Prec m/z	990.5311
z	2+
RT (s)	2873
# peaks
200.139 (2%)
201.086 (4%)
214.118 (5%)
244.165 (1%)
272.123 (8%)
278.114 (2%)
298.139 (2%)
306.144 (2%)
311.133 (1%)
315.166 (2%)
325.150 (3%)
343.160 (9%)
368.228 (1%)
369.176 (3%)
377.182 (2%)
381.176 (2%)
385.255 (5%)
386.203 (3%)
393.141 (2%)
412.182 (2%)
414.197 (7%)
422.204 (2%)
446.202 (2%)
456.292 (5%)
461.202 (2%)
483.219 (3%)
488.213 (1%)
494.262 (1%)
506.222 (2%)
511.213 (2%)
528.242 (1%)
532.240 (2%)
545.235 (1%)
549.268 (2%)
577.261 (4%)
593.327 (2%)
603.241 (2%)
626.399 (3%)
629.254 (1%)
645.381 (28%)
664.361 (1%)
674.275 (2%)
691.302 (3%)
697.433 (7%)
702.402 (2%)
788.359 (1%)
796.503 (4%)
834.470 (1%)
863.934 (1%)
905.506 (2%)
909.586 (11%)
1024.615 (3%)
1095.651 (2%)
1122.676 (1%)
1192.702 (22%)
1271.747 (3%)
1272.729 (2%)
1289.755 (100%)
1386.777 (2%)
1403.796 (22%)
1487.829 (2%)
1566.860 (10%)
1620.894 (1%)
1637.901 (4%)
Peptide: AAAEAYNPPADLVAGLAPLR
P(correct): 0.99
Modifications: none; Theoretical neutral mass: 1979.0476 Da; Precursor error: +0.0 ppm; Explained intensity: 86%; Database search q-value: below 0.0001; Protein: Homoserine O-acetyltransferase-like protein (CTHT_0004280, G0RZU9); Order not shown by the fragments: G15-L16, P18-R20
What each peak is: y3 +PLR 385.26, y4 +A 456.29, y6 +GL 626.40, y7 +A 697.43, y8 +V 796.50, y9 +L 909.59, y10 +D 1024.62, y11 +A 1095.65, y12 +P 1192.70, y13 +P 1289.76, y13^2 645.38, y14 +N 1403.80, y14^2 702.40, y15 +Y 1566.86, y16 +A 1637.90, b3 +AAA 214.12, b4 +E 343.16, b5 +A 414.20, b6 +Y 577.26, b7 +N 691.30, b8 +P 788.36, y3-NH3 368.23, y13-H2O 1271.75, y13-NH3 1272.73, y14-NH3 1386.78, b4-H2O 325.15, b7-NH3 674.28, a4 315.17, a5 386.20, a6 549.27, internal-AE 201.09, internal-AAE 272.12, internal-YN 278.11, internal-PPAD 381.18, internal-AYNP 446.20, internal-PPADL 494.26, internal-PPADLV 593.33

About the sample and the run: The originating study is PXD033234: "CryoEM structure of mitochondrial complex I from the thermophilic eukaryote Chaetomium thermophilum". The material is from Thermochaetoides thermophila. Sample conditions: material: purified mitochondrial complex I. The sample was digested using trypsin. Fragment spectra were generated by HCD and measured on Orbitrap Fusion Lumos.